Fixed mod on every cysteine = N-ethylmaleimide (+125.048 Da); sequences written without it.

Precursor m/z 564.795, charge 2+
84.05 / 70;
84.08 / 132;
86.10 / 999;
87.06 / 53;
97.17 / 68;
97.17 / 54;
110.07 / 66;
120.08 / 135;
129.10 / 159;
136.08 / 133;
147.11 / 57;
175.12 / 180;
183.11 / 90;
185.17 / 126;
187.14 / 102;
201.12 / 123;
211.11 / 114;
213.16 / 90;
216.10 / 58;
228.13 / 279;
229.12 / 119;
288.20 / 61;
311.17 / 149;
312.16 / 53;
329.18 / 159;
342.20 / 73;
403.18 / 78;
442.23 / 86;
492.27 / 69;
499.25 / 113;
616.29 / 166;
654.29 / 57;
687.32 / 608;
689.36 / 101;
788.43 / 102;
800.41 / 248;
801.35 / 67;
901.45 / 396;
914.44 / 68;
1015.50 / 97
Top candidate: LNTLANVCR
Probability: 0.99
Modifications: only the fixed ones; Chemical formula: C47H81N15O15S; Calculated mass: 1127.5757 Da; Backbone bonds with an ion: 7 of 8; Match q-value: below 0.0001; Protein: 2-oxoglutarate dehydrogenase, mitochondrial (Ogdh1, A8JNU6); Protein positions: 310-318; Organism: Drosophila melanogaster; Order not shown by the fragments: N6-V7
Peak identities:
ion	m/z
imm L/I	86.10
imm N	87.06
y1	175.12
b2-17	211.11
internal-NT	216.10
b2	228.13
b3-18	311.17
b3-17	312.16
b3	329.18
y2	403.18
y7-18(2+)	442.23
y8-18(2+)	499.25
y4	616.29
y5	687.32
y6	800.41
y7	901.45
y8	1015.50

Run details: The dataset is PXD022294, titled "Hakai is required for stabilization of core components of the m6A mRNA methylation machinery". This sample is of Drosophila melanogaster origin. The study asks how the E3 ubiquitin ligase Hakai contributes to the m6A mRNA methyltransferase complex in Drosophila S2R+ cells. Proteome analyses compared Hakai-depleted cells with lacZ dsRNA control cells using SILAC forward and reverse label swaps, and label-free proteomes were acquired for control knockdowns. Sample conditions: strain: S2R+; material: cells; genotype: control knockdown (lacZ dsRNA). Digestion: trypsin. Precursors were fragmented using HCD; instrument: Q Exactive Plus.